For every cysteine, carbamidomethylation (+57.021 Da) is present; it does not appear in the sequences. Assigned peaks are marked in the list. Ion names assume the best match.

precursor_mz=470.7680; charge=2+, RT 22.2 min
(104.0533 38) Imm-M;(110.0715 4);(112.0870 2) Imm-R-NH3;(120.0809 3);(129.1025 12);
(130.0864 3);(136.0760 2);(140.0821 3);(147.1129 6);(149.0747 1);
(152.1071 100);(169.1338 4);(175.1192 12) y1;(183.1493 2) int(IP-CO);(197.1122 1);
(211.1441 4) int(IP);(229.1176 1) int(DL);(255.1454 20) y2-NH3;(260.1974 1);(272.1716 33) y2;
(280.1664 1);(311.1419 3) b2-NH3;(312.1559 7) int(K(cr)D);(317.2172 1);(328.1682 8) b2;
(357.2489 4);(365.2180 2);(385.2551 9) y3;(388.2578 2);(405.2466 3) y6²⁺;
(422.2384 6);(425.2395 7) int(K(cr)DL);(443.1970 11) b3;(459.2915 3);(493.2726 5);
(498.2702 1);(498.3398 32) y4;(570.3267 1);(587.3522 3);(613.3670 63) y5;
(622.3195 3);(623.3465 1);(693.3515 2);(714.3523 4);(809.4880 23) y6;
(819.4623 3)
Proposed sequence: MK(cr)DLIPR, probability 99%
Elemental formula: C42H73N11O11S | Theoretical neutral mass: 939.5212 Da | Precursor error: +0.3 ppm | From protein: Elongation factor 4 (lepA, P60787) | Taxon: Escherichia coli | Neutral mass: 939.521 Da

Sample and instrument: Organism: Escherichia coli. Sample conditions: material: whole-cell protein; genotype: wild type; extract: crotonyl-lysine peptide enrichment. The digest was prepared with trypsin. Setup: Q Exactive, HCD.